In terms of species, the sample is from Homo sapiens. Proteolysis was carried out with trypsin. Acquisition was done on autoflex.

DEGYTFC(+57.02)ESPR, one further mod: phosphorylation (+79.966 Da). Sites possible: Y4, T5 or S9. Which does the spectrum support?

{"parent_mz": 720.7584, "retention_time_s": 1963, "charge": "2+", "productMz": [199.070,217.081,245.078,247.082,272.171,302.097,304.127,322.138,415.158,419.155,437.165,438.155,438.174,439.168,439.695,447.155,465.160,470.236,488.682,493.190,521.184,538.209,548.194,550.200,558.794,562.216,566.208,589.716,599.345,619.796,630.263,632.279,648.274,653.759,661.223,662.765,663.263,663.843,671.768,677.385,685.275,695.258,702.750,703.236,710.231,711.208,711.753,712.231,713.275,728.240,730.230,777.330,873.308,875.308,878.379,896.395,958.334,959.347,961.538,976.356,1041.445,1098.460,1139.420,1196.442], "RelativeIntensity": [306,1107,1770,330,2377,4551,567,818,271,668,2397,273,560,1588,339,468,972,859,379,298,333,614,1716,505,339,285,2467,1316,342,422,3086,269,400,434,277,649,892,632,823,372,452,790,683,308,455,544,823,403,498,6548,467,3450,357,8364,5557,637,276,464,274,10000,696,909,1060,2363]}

The fragment evidence, b5 at 566.208, y5 at 728.240 and y6 at 875.308, agrees with S9 but not with T5. There is a fit between y5 at 728.240, y6 at 875.308 and y7 at 976.356 and S9, and none between y5 at 728.240, y6 at 875.308 and y7 at 976.356 and Y4. The modified site is S9, giving DEGYTFC(+57.02)ES(+79.97)PR.

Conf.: confident
Fragment assignments: {"976.356": "y7", "875.308": "y6", "728.240": "y5", "878.379": "y7-H3PO4", "302.097": "b3", "777.330": "y6-H3PO4", "630.263": "y5-H3PO4", "566.208": "b5", "437.165": "a4", "272.171": "y2", "1196.442": "y9", "245.078": "b2", "548.194": "b5-H2O", "439.168": "y3", "589.716": "y9-H2O++", "217.081": "a2", "1139.420": "y8", "465.160": "b4", "1098.460": "y9-H3PO4", "470.236": "y4-H3PO4", "671.768": "precursor-H3PO4++", "711.753": "precursor-H2O++", "322.138": "GYT internal", "695.258": "b6-H2O", "1041.445": "y8-H3PO4", "538.209": "a5", "304.127": "GYT-H2O internal", "711.208": "y5-NH3", "550.200": "y4-H2O", "713.275": "b6", "710.231": "y5-H2O", "488.682": "y7++", "873.308": "b7", "439.695": "y7-H3PO4++", "438.155": "y6++"}